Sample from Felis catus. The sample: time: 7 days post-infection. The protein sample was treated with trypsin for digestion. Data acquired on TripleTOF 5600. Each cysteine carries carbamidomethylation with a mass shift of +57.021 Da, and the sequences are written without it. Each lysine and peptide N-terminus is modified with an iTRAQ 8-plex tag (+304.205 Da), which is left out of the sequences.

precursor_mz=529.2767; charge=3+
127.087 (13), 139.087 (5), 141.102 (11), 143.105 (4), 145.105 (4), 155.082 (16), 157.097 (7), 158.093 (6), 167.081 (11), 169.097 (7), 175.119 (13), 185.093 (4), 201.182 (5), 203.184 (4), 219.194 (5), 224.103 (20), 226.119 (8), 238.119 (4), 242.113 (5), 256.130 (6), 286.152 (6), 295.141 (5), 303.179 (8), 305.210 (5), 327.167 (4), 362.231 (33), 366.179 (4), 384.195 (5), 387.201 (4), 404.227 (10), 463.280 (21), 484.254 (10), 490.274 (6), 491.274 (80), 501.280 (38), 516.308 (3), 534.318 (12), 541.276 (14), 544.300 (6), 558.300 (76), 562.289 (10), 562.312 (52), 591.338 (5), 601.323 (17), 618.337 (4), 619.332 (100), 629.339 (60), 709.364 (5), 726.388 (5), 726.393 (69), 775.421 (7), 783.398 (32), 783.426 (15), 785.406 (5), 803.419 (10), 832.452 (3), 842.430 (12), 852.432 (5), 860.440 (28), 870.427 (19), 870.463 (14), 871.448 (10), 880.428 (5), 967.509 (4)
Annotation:
127.087,GP-28 internal
141.102,PA-28 internal
155.082,GP internal
157.097,PS-28 internal
158.093,y1-17
167.081,PS-18 internal
169.097,PA internal
175.119,y1
185.093,PS internal
224.103,GPS-18 internal
226.119,AGP internal
238.119,GPT-18 internal
242.113,GPS internal
256.130,GPT internal
286.152,y3-17
303.179,y3
305.210,cleaved tag
327.167,AGPT internal
362.231,b1
387.201,y4-17
404.227,y4
463.280,a2
484.254,y11^2
491.274,b2
501.280,y5
534.318,a3
541.276,y6-17
544.300,b3-18
558.300,y6
562.312,b3
591.338,a4
601.323,b4-18
619.332,b4
629.339,y7
709.364,y8-17
726.388,y8
775.421,a6
783.398,y9
785.406,b6-18
803.419,b6
842.430,b7-18
852.432,y10-18
860.440,b7
870.427,y10
967.509,y11
Candidates:
  GEAGPSGPAGPTGAR (prob. 99%)
Mods: only the fixed ones
Monoisotopic mass: 1584.8163 Da
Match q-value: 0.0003
Protein match: Collagen type I alpha 1 chain (COL1A1, A0ABI7YWL3)
Measured neutral mass: 1584.808 Da
Order taken from the database: G13-A14